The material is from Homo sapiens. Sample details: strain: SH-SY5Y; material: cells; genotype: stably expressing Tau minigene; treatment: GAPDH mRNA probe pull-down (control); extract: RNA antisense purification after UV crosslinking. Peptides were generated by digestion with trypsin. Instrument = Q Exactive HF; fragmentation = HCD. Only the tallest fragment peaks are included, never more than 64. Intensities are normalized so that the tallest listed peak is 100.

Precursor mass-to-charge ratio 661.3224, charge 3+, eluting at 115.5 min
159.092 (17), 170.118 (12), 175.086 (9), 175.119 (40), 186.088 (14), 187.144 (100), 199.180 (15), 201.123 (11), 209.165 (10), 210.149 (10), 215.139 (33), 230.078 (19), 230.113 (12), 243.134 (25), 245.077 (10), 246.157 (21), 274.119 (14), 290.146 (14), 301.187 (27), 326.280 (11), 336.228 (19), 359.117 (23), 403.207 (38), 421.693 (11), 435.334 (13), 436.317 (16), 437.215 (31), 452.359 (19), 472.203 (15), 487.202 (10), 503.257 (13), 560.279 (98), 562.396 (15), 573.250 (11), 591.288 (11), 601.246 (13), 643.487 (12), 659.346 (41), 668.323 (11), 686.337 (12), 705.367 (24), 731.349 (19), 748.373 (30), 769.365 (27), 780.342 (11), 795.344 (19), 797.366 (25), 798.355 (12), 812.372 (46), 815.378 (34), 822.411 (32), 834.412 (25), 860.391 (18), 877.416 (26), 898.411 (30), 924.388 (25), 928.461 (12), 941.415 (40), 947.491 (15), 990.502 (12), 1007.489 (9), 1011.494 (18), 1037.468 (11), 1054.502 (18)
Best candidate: TLNDELEIIEGM[Oxidation]K[Carbamyl]FDR - 0.90
PTMs: oxidation on M12 and carbamylation on K13; Formula: C84H136N22O31S; Monoisotopic mass: 1980.9463 Da; Share of listed intensity explained: 46%; Bonds covered: 10 of 15; Source protein: 60 kDa heat shock protein, mitochondrial (HSPD1, P10809); Order taken from the database: T1-L2, N3-E5, G11-K13
Ion assignments: 175.119 y1, 290.146 y2, 437.215 y3, 812.372 y6, 941.415 y7, 1054.502 y8, 215.139 b2, 573.250 b5, 686.337 b6, 815.378 b7, 928.461 b8, 591.288 y4-NH3, 748.373 y6-CH4SO, 795.344 y6-NH3, 877.416 y7-CH4SO, 924.388 y7-NH3, 990.502 y8-CH4SO, 1037.468 y8-NH3, 668.323 b6-H2O, 797.366 b7-H2O, 798.355 b7-NH3, 187.144 a2, 301.187 a3, 359.117 internal NDE, 472.203 internal LNDE, 487.202 internal DELE